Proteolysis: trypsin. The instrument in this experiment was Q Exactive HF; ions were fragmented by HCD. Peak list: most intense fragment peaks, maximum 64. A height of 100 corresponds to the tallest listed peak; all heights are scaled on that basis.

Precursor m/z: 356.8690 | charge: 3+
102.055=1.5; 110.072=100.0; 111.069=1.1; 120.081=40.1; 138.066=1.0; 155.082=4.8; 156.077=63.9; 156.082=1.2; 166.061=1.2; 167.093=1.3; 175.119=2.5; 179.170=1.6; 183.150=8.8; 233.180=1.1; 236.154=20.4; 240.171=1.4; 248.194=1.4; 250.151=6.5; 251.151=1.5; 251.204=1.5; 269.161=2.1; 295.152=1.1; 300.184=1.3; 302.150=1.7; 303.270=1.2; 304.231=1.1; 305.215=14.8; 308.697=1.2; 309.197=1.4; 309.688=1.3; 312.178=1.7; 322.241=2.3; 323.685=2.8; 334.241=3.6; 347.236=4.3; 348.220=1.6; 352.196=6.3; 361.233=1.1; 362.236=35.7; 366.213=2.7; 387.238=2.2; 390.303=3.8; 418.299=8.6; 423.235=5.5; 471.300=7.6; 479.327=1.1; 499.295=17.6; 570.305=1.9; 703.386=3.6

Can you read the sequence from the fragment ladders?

The precursor ion at m/z 356.8690 carries charge 3+, so its neutral mass is 1067.585 Da.

Stepping through the y ions from the C-terminus, beginning from water plus a proton (19.018):
y1 156.077: +137.059 = H
y2 269.161: +113.084 = L/I
y3 366.213: +97.052 = P
y4 423.235: +57.022 = G
y5 570.305: +147.070 = F
Going from the last y ion to the whole peptide (MH+): 498.29 = tentatively G + H, after taking off the terminal +304.21, order unknown

Beginning at a proton (1.007), read the b ions from the N-terminus:
b1 362.236: +361.229 = G with the terminal +304.21
b2 499.295: +137.059 = H
b4 703.386: +204.091 = tentatively F + G, order unknown
From the last b ion to the whole peptide (MH+ - H2O): 347.20 = an unresolved gap

So the match is [+304.2071]-GHFGPIH, and its mass works out to 1067.584 Da. The steps do not tell L from I, so the letters chosen there are not shown by the ladders.

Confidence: very strong, 99%
Ion assignments:
110.072,imm(H)
120.081,imm(F)
138.066,y1-H2O
155.082,int GP
156.077,y1
250.151,b2 2+
251.151,y2-H2O
269.161,y2
302.150,int FGP
305.215,intact tag
323.685,b3 2+
334.241,a1
352.196,b4 2+
362.236,b1
366.213,y3
423.235,y4
471.300,a2
499.295,b2
570.305,y5
703.386,b4